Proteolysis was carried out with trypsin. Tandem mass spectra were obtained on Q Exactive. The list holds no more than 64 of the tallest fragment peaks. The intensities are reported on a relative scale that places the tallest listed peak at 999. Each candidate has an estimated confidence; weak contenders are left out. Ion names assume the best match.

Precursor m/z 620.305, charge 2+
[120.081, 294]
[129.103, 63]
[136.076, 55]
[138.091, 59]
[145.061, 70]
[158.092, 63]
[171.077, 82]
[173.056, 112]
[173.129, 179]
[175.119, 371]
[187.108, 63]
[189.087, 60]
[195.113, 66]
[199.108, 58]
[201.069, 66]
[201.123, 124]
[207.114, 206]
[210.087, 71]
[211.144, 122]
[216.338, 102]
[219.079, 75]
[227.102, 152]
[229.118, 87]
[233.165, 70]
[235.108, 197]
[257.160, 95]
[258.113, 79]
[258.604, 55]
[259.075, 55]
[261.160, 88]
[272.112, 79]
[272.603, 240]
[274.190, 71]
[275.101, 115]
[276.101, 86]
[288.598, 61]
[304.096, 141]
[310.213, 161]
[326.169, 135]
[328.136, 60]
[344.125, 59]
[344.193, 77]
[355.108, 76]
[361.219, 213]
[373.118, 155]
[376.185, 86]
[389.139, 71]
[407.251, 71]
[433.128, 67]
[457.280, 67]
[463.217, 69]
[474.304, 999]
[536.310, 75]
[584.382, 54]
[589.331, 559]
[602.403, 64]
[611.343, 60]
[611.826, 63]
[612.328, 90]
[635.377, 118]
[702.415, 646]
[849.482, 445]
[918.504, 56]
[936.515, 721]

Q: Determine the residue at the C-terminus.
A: Arginine, R.

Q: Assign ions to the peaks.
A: 175.12 [y1+], 274.19 [y2+], 361.22 [y3+], 474.30 [y4+], 589.33 [y5+], 702.42 [y6+], 849.48 [y7+], 936.52 [y8+], 173.06 [b2+], 304.10 [b3+], 158.09 [y1-NH3+], 257.16 [y2-NH3+], 344.19 [y3-NH3+], 457.28 [y4-NH3+], 918.50 [y8-H2O+], 373.12 [b4-H2O+], 145.06 [a2+], 276.10 [a3+], 173.13 [internal-LS-CO], 187.11 [internal-SV], 201.07 [internal-MS-H2O], 201.12 [internal-LS], 207.11 [internal-SF-CO], 219.08 [internal-MS], 229.12 [internal-LD], 233.17 [internal-FL-CO], 235.11 [internal-SF], 261.16 [internal-FL], 376.19 [internal-FLD], 463.22 [internal-SFLD], 120.08 [immonium F]

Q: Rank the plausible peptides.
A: DGMSFLDLSVR
Match probability: 0.99

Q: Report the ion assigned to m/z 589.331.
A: The peak at m/z 589.331 is the ion y5+, which here means the last 5 residues (DLSVR), charge 1+.